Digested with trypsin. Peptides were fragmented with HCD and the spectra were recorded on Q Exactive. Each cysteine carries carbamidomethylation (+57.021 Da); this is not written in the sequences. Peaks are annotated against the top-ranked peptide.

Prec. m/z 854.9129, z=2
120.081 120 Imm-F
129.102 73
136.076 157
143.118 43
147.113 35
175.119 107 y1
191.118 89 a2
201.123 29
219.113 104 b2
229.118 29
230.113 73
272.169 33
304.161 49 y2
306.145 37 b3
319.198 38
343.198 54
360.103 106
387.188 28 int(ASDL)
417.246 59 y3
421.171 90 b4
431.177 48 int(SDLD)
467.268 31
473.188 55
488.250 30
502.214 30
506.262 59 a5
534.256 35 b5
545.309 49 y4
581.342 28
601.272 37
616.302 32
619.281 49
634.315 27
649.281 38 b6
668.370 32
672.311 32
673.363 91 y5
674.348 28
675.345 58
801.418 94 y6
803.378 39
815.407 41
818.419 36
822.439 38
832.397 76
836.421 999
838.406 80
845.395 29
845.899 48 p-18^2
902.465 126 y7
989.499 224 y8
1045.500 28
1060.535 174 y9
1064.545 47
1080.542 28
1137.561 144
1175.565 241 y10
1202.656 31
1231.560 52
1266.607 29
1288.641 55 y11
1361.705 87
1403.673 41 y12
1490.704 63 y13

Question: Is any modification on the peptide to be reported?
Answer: No reportable modification.

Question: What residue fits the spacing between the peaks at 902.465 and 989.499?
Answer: The gap is 87.034, which matches serine (S), residue mass 87.032.

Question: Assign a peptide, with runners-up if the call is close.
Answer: FASDLDASTQQQLER
Confidence: secure, 99%

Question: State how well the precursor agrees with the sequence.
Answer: Taking 854.9105 as the calculated m/z, the error equals +2.8 ppm.

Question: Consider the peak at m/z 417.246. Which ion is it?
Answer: The m/z 417.246 peak is y3, meaning the last 3 residues (LER), charge 1+.